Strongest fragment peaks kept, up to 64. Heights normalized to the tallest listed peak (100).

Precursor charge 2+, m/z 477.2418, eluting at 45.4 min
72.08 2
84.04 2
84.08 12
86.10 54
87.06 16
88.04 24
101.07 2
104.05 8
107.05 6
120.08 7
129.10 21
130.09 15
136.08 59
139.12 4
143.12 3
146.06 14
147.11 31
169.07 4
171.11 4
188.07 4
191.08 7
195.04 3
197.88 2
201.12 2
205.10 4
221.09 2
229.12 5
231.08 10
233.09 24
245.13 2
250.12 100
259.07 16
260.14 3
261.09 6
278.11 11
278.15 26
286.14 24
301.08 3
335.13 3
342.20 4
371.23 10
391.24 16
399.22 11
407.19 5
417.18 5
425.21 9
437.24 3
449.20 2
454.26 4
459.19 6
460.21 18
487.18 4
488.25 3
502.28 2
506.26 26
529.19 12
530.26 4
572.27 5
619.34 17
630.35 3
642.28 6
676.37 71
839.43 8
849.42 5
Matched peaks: 84.08 Imm-K-17, 86.10 Imm-L/I, 87.06 a1, 88.04 Imm-D, 104.05 Imm-M, 129.10 y1-18, 130.09 y1-17, 136.08 Imm-Y, 143.12 internal-GL-28, 147.11 y1, 171.11 internal-GL, 201.12 internal-LD-28, 221.09 internal-YG, 229.12 internal-LD, 245.13 internal-LM, 250.12 a2, 260.14 y2-18, 261.09 b2-17, 278.11 b2, 278.15 y2, 286.14 internal-GLD, 335.13 b3, 342.20 internal-LDL, 391.24 y3, 399.22 internal-GLDL, 449.20 internal-YGLD, 488.25 y4-18, 506.26 y4, 619.34 y5, 676.37 y6, 839.43 y7
Candidate: NYGLDLMK
Assignment confidence: high
Chemical formula: C42H68N10O13S
Error: +0.3 ppm
Share of listed intensity explained: 73%
Bonds covered: 7 of 7
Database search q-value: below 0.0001
Organism: Sordaria macrospora
Residues whose order the peaks leave open: none

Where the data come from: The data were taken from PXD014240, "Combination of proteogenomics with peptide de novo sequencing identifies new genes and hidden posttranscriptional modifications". Source species: Sordaria macrospora. Conditions of this sample: strain: R19027 (wild type); genotype: wild type; genome: PRJNA391581; material: mycelium; time: 7 days; medium: BMM liquid medium; method: trypsin digestion, pH 8. The proteins underwent trypsin digestion.